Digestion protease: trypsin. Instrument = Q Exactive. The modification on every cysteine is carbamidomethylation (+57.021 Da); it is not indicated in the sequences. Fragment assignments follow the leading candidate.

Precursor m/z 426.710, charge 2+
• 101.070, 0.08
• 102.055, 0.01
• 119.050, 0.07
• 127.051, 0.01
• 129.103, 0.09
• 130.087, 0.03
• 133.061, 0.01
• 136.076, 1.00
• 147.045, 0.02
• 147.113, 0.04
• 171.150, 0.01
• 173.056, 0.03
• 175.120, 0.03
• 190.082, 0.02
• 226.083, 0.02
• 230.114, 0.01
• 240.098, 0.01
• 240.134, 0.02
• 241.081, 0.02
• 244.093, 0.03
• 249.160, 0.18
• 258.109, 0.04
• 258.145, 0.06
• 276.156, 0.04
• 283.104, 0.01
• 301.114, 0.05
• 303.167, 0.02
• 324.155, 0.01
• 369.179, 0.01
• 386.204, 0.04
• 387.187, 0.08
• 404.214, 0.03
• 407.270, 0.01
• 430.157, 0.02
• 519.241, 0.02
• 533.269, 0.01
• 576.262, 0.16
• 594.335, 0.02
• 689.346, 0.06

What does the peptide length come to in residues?
It has 7 residues.

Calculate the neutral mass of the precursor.
M = (m/z − 1.00728) × 2 = 851.405 Da.

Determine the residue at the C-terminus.
Lysine (K).

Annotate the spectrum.
- 147.113: y1
- 276.156: y2
- 404.214: y3
- 519.241: y4
- 576.262: y5
- 689.346: y6
- 129.103: y1-H2O
- 130.087: y1-NH3
- 258.145: y2-H2O
- 386.204: y3-H2O
- 387.187: y3-NH3
- 249.160: a2
- 173.056: GD internal
- 230.114: QE-CO internal
- 240.098: QE-H2O internal
- 244.093: DQ internal
- 258.109: QE internal
- 301.114: GDQ internal
- 430.157: GDQE internal
- 101.070: imm Q
- 102.055: imm E
- 136.076: imm Y

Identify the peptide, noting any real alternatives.
YLGDQEK
Chance of being right: 99%

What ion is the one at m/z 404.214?
Ion y3 is the peak at m/z 404.214: the last 3 residues (QEK), charge 1+.

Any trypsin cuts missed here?
No site was missed.